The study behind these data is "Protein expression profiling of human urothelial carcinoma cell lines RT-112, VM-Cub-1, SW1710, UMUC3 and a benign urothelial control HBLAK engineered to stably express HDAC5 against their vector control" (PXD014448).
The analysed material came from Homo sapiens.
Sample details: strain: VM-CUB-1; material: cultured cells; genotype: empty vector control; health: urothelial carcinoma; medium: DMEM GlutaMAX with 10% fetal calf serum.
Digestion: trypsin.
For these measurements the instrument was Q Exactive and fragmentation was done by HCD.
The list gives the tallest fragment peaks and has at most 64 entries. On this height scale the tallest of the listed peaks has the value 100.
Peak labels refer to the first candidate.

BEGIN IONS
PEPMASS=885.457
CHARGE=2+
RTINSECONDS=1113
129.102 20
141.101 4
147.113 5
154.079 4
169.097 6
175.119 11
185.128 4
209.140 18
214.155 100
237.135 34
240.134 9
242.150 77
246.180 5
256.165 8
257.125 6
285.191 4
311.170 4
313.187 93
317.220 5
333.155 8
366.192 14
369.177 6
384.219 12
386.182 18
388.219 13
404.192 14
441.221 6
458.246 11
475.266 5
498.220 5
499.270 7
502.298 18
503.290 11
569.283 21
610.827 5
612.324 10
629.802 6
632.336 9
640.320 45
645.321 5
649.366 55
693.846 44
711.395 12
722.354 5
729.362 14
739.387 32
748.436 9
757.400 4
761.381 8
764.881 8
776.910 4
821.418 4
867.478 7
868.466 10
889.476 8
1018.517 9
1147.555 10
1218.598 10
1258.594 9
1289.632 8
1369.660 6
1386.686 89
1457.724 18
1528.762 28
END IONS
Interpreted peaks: y1 +K = 147.11; y4 +ARE = 503.29; y5 +E = 632.34; y6 +E = 761.38; y7 +K = 889.48; y8 +E = 1018.52; y9 +E = 1147.56; y10 +A = 1218.60; y11 +A = 1289.63; y11^2 = 645.32; y12 +P = 1386.69; y12^2 = 693.85; y13 +A = 1457.72; y13^2 = 729.36; y14 +A = 1528.76; y14^2 = 764.88; y15^2 +L = 821.42; b2 +[Carbamidomethyl]-AL = 242.15; b3 +A = 313.19; y1-18 = 129.10; y12-17 = 1369.66; a2 = 214.16; a3 = 285.19; int(AP-28) = 141.10; int(AP) = 169.10; int(LA) = 185.13; int(AAP) = 240.13; int(LAA) = 256.17; int(AAPA) = 311.17; int(PAAE) = 369.18; int(PAAEE) = 498.22
Putative IDs: {"[Carbamidomethyl]-ALAAPAAEEKEEAREK": "good, 85%"}
Monoisotopic mass: 1768.8955 Da
Backbone bonds with an ion: 13 of 15
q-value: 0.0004
Source protein: Large neutral amino acids transporter small subunit 1 (SLC7A5, Q01650)
Residues: 10-25
Order not shown by the fragments: A13-E15